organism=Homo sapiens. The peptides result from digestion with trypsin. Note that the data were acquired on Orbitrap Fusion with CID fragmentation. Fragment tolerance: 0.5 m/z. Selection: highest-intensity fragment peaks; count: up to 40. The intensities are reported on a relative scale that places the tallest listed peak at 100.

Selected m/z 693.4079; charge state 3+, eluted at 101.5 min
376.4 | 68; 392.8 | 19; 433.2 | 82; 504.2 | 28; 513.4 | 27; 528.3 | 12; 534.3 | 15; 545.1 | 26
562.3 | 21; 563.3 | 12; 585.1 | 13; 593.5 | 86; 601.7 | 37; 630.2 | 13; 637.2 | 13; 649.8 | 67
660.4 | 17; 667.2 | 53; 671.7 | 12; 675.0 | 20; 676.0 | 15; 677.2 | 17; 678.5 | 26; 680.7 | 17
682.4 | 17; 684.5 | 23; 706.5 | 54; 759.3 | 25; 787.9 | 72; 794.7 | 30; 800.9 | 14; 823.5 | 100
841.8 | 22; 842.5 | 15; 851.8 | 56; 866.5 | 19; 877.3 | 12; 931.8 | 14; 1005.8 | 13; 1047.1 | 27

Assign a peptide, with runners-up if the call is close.
[TMT6plex]-DAFPVAGQK[Acetyl]LIYAGK[TMT6plex]
Probability: 99%

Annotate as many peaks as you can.
ion	m/z
y2	433.2
y3	504.2
b3-18	545.1
b9^2	593.5
b10^2	649.8
y10^2	660.4
y4	667.2
b11^2	706.5
b5	759.3
b12^2	787.9
b13^2	823.5
b14^2	851.8